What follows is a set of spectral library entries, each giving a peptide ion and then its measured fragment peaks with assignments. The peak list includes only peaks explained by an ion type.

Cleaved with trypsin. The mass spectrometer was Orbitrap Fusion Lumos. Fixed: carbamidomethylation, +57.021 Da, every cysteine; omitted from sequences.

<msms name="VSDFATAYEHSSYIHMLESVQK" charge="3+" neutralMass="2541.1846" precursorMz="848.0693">
<peakList>
  <Peak mz="159.112" intensity="35" annotation="a2"/>
  <Peak mz="187.107" intensity="31" annotation="b2"/>
  <Peak mz="235.107" intensity="61" annotation="int(AY)"/>
  <Peak mz="257.161" intensity="36" annotation="y2-H2O"/>
  <Peak mz="258.144" intensity="74" annotation="y2-NH3"/>
  <Peak mz="263.102" intensity="30" annotation="int(DF)"/>
  <Peak mz="275.171" intensity="35" annotation="y2"/>
  <Peak mz="284.124" intensity="59" annotation="b3-H2O"/>
  <Peak mz="302.135" intensity="76" annotation="b3"/>
  <Peak mz="350.135" intensity="55" annotation="int(SDF)"/>
  <Peak mz="461.271" intensity="44" annotation="y4"/>
  <Peak mz="511.230" intensity="22" annotation="int(HMLE)"/>
  <Peak mz="590.313" intensity="43" annotation="y5"/>
  <Peak mz="703.394" intensity="57" annotation="y6"/>
  <Peak mz="834.436" intensity="66" annotation="y7"/>
  <Peak mz="925.928" intensity="24" annotation="y15(2+)"/>
  <Peak mz="961.448" intensity="23" annotation="y16(2+)"/>
  <Peak mz="971.494" intensity="100" annotation="y8"/>
  <Peak mz="1084.568" intensity="57" annotation="y9"/>
  <Peak mz="1189.535" intensity="48" annotation="b21-H2O(2+)"/>
  <Peak mz="1334.668" intensity="48" annotation="y11"/>
  <Peak mz="1421.705" intensity="89" annotation="y12"/>
  <Peak mz="1558.754" intensity="99" annotation="y13"/>
  <Peak mz="1921.887" intensity="50" annotation="y16"/>
</peakList>
</msms>
Match probability: 0.99

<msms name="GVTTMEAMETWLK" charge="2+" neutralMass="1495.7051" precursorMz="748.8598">
<peakList>
  <Peak mz="129.102" intensity="51" annotation="a2"/>
  <Peak mz="147.112" intensity="27" annotation="y1"/>
  <Peak mz="157.097" intensity="42" annotation="b2"/>
  <Peak mz="159.091" intensity="21" annotation="Imm-W"/>
  <Peak mz="240.135" intensity="17" annotation="b3-H2O"/>
  <Peak mz="260.198" intensity="18" annotation="y2"/>
  <Peak mz="332.127" intensity="17" annotation="int(MEA)"/>
  <Peak mz="446.274" intensity="27" annotation="y3"/>
  <Peak mz="547.328" intensity="18" annotation="y4"/>
  <Peak mz="658.361" intensity="52" annotation="y5-H2O"/>
  <Peak mz="676.367" intensity="15" annotation="y5"/>
  <Peak mz="807.404" intensity="22" annotation="y6"/>
  <Peak mz="878.438" intensity="49" annotation="y7"/>
  <Peak mz="1007.489" intensity="100" annotation="y8"/>
  <Peak mz="1138.529" intensity="34" annotation="y9"/>
</peakList>
</msms>
Match probability: 0.99